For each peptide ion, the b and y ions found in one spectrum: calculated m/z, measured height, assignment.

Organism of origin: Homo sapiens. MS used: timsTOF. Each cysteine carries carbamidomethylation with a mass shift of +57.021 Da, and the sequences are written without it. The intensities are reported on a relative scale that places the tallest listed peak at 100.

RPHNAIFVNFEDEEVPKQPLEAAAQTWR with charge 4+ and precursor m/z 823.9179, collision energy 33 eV
254.161	21	b2
361.198	38	y2
418.730	39	b7 2+
462.246	42	y3
468.264	46	b8 2+
525.286	50	b9 2+
590.305	30	y4
598.820	100	b10 2+
661.342	43	y5
663.341	36	b11 2+
689.384	24	b6
699.878	39	y12 2+
720.855	40	b12 2+
732.379	27	y6
748.404	75	y13 2+
785.376	38	b13 2+
803.416	16	y7
836.453	18	b7
849.897	63	b14 2+
862.460	35	y15 2+
899.431	45	b15 2+
932.458	37	y8
935.521	23	b8
984.495	62	y17 2+
1012.005	13	b17 2+
1045.542	28	y9
1049.016	43	y18 2+
1049.564	51	b9
1076.035	27	b18 2+
1122.550	29	y19 2+
1124.561	30	b19 2+
1142.595	21	y10
1179.572	28	y20 2+
1181.103	47	b20 2+
1302.640	39	y22 2+

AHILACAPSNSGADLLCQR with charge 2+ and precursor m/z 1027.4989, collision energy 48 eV
209.103	50	b2
322.187	58	b3
435.271	72	b4
506.309	100	b5
576.292	58	y4
666.339	36	b6
689.376	24	y5
737.376	42	b7
804.403	31	y6
1019.494	49	y9
1133.537	22	y10
1317.622	37	y12
1365.622	15	b14
1388.659	25	y13
1478.706	38	b15
1548.689	13	y14
1619.726	44	y15

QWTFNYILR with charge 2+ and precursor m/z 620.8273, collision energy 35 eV
288.203	43	y2
401.287	26	y3
564.350	45	y4
678.393	28	y5
825.462	97	y6
926.509	100	y7
1112.589	20	y8

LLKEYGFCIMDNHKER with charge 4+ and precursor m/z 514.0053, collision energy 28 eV
399.696	59	y6 2+
432.257	38	y3
465.217	100	y7 2+
484.313	52	b4
521.759	68	y8 2+
569.315	90	y4
601.774	95	y9 2+
628.314	55	b10 2+
675.308	77	y10 2+
683.358	61	y5
704.398	65	b6
785.350	93	y12 2+
798.385	56	y6
849.872	40	y13 2+
851.466	16	b7
929.426	49	y7
1011.497	36	b8
1042.510	36	y8

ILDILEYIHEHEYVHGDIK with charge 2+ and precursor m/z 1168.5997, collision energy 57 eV
375.224	45	y3
432.245	100	y4
569.304	62	y5
668.373	70	y6
860.476	45	b7
960.479	26	y8
1097.537	39	y9
1226.580	60	y10

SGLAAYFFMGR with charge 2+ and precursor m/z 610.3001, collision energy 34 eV
258.145	100	b3
329.182	30	b4
363.181	19	y3
400.219	27	b5
510.249	14	y4
657.318	11	y5
820.381	24	y6
891.418	57	y7
962.455	8	y8

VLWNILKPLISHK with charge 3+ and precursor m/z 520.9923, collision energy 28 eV
284.172	83	y2
484.288	43	y4
581.869	100	y10 2+
626.366	41	b5
674.909	21	y11 2+
694.425	48	y6
935.604	34	y8

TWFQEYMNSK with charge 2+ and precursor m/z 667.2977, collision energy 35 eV
288.134	51	b2
348.188	41	y3
435.203	19	b3
479.228	32	y4
563.261	29	b4
642.292	34	y5
771.334	45	y6
855.367	23	b6
899.393	100	y7
1046.461	25	y8

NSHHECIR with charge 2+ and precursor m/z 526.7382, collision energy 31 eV
339.141	59	b3
448.234	100	y3
476.200	37	b4
577.276	62	y4
714.335	56	y5
765.273	57	b6
851.394	59	y6

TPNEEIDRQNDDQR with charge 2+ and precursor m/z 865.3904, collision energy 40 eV
303.178	65	y2
418.204	100	y3
571.236	38	b5
647.274	42	y5
799.347	85	b7
955.448	10	b8
1427.603	54	b12

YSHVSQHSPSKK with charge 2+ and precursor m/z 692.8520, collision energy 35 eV
362.240	100	y3
388.162	66	b3
459.293	47	y4
487.230	60	b4
546.325	39	y5
574.262	59	b5
683.383	19	y6
702.321	22	b6
839.379	60	b7
898.474	37	y8
926.411	32	b8
997.543	45	y9

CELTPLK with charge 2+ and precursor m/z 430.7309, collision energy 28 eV
260.197	65	y2
290.081	56	b2
357.250	54	y3
403.165	28	b3
458.297	46	y4
504.212	100	b4
571.381	78	y5
601.265	61	b5
700.424	43	y6

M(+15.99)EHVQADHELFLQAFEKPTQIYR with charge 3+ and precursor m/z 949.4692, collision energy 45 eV
453.264	46	y7 2+
513.213	28	b4
547.222	100	b9 2+
641.271	27	b5
677.298	50	b11 2+
777.425	6	y6
833.388	42	b14 2+
905.520	49	y7
1034.563	12	y8
1035.491	29	b17 2+
1093.437	24	b9
1134.541	24	b19 2+
1167.598	40	y19 2+
1217.132	22	y20 2+